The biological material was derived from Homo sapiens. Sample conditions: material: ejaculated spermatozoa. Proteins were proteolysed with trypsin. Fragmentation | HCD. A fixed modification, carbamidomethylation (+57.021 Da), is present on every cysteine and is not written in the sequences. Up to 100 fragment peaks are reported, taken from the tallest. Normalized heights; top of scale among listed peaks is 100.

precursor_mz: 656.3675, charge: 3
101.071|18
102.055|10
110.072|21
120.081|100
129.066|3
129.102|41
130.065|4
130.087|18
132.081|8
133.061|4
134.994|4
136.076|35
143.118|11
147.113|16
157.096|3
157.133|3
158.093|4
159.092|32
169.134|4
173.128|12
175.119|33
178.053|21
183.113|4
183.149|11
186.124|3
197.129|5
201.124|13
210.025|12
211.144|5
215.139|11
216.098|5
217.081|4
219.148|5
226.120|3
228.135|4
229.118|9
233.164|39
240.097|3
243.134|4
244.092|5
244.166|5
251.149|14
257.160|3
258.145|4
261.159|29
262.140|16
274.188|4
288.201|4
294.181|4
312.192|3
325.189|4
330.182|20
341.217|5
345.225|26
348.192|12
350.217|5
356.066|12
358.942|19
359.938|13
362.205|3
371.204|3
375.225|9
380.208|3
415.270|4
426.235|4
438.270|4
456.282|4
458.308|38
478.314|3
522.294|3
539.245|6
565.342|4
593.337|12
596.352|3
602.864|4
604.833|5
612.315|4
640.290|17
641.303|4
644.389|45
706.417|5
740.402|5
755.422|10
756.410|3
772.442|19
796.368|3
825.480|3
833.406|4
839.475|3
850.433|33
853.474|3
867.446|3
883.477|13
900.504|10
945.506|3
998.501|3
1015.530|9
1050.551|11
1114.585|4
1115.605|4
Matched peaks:
y1	175.12
y2	274.19
y3	345.23
y4	458.31
y5	644.39
y6	772.44
y7	900.50
y8	1015.53
y12^2+	756.41
b2	229.12
b4	456.28
b5	593.34
b6	706.42
y1-17	158.09
y2-17	257.16
y6-17	755.42
y7-17	883.48
y8-17	998.50
b4-18	438.27
b9-17	1050.55
a2	201.12
a5	565.34
internal DQ-28	216.10
internal LF-28	233.16
internal DQ	244.09
internal HL	251.15
internal LF	261.16
internal VHL	350.22
internal KVHL	478.31
Q immonium	101.07
H immonium	110.07
F immonium	120.08
W immonium	159.09
Interpretation: IDKVHLFVDQQWLAVR, high
Modifications: none
Formula: C92H143N25O23
Theoretical neutral mass: 1966.0789 Da
Share of listed intensity explained: 51%
Protein: Ectonucleotide pyrophosphatase/phosphodiesterase family member 3 (ENPP3, O14638)
Organism: Homo sapiens
Order not fixed by the main ion series: I1-D2, K3-V4, F7-V8